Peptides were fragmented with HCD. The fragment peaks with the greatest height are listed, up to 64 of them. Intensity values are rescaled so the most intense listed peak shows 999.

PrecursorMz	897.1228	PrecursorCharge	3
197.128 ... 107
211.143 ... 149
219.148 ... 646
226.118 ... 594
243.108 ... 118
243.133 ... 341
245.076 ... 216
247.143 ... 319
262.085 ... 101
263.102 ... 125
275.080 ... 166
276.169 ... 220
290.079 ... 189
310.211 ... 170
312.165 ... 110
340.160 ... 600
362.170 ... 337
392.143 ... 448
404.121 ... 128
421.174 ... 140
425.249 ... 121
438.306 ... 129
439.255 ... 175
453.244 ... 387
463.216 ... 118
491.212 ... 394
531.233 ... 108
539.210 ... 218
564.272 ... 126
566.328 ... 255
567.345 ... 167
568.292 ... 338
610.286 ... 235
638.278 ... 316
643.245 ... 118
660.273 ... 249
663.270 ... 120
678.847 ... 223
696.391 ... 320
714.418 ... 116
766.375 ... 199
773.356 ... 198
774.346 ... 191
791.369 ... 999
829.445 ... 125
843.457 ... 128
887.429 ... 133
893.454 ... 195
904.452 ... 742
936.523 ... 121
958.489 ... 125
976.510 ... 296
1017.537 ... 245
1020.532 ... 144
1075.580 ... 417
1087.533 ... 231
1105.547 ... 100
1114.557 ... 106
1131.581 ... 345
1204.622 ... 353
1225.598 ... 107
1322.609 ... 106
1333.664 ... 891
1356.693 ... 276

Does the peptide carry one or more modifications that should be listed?
Yes, the peptide carries carbamidomethylation on C20.

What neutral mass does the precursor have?
2688.347 Da, the result of (m/z minus 1.00728) times 3.

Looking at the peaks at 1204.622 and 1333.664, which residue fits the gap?
The peaks are 129.042 apart, matching glutamate (E) with residue mass 129.043.

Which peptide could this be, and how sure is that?
VFDEFKPLVEEPQNLIKQNC(+57.02)EL
P(correct): 99%

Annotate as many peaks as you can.
int(PL) (211.143), a2 (219.148), int(PQ) (226.118), int(QN) (243.108), y2-H2O (243.133), int(DE) (245.076), b2 (247.143), int(C(+57.02)E-CO) (262.085), int(FD) (263.102), int(NC(+57.02)) (275.080), int(FK) (276.169), int(C(+57.02)E) (290.079), int(PLV) (310.211), int(PQN) (340.160), b3 (362.170), int(FDE) (392.143), int(NC(+57.02)E) (404.121), y3 (421.174), int(KPLV) (438.306), int(PLVE) (439.255), int(PQNL) (453.244), a4 (463.216), b4 (491.212), int(KQNC(+57.02)) (531.233), int(FDEF) (539.210), int(PQNLI) (566.328), int(PLVEE) (568.292), a5 (610.286), b5 (638.278), y5 (663.270), y11 2+ (678.847), b6 (766.375), y6-H2O (773.356), y6-NH3 (774.346), y6 (791.369), y7-NH3 (887.429), b15 2+ (893.454), y7 (904.452), b8 (976.510), y8 (1017.537), b9 (1075.580), y9-NH3 (1114.557), y9 (1131.581), b10 (1204.622), b11 (1333.664), y11 (1356.693)

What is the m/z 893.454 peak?
At m/z 893.454: b15 2+, corresponding to the first 15 residues (VFDEFKPLVEEPQNL), charge 2+.

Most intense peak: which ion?
You are looking at y6 at m/z 791.369, which corresponds to the last 6 residues (KQNCEL), charge 1+.

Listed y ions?
y3, y5, y6, y7, y8, y9 and y11.